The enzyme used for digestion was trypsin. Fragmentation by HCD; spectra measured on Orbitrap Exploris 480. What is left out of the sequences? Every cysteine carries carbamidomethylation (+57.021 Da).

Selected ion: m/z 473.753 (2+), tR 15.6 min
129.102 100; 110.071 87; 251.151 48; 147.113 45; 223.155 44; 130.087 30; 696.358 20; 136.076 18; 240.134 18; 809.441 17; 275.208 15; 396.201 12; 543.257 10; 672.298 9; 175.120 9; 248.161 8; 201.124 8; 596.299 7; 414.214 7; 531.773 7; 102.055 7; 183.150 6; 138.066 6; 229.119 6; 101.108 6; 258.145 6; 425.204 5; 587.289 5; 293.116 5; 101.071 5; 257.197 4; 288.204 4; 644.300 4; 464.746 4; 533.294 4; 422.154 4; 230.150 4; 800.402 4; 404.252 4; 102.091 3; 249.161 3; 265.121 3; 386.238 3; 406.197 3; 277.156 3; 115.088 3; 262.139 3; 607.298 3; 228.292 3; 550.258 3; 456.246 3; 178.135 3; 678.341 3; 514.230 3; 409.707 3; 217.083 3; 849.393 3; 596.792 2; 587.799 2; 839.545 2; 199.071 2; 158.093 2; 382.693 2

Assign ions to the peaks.
101.108 K immonium, 102.055 E immonium, 110.071 H immonium, 129.102 y1-18, 130.087 y1-17, 136.076 Y immonium, 147.113 y1, 223.155 a2, 249.161 int(LY-28), 251.151 b2, 257.197 y2-18, 258.145 y4-18^2, 265.121 int(YE-28), 275.208 y2, 277.156 int(LY), 293.116 int(YE), 386.238 y3-18, 396.201 b3-18, 404.252 y3, 406.197 int(LYE), 414.214 b3, 422.154 int(YEE), 464.746 parent-18^2, 533.294 y4, 543.257 b4, 672.298 b5, 678.341 y5-18, 696.358 y5, 800.402 b6, 809.441 y6

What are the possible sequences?
1. HLYEEKK, high, 99%